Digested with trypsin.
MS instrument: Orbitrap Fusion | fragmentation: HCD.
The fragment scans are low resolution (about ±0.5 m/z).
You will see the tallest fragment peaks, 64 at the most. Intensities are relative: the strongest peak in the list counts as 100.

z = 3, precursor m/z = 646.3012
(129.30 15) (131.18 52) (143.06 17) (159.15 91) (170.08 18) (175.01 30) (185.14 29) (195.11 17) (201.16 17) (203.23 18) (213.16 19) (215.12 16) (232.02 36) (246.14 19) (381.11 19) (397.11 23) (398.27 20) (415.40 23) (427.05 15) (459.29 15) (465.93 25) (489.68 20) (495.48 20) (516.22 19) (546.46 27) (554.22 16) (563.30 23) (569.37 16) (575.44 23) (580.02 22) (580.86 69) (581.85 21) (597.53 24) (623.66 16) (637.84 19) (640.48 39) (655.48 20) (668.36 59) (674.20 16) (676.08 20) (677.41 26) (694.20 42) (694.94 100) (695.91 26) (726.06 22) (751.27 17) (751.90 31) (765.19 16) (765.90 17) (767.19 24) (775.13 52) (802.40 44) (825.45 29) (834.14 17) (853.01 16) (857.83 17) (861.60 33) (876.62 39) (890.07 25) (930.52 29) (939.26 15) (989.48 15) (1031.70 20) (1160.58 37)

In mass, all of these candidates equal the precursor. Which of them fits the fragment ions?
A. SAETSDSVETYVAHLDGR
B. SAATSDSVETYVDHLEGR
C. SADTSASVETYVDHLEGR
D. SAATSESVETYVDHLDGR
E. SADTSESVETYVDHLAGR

A
How many b and y ions match? 17 for A, 7 for B, 7 for C, 7 for D and 14 for E.

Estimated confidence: very high, 99%
Marked peaks:
131.18  a2
159.15  b2
175.01  y1
215.12  y2-NH3
232.02  y2
465.93  y8^2+
516.22  y9^2+
580.86  y10^2+
597.53  y5
640.48  parent-H2O^3+
668.36  y6
674.20  y12^2+
775.13  y14^2+
825.45  y15^2+
890.07  y16^2+
930.52  y8
1031.70  y9
1160.58  y10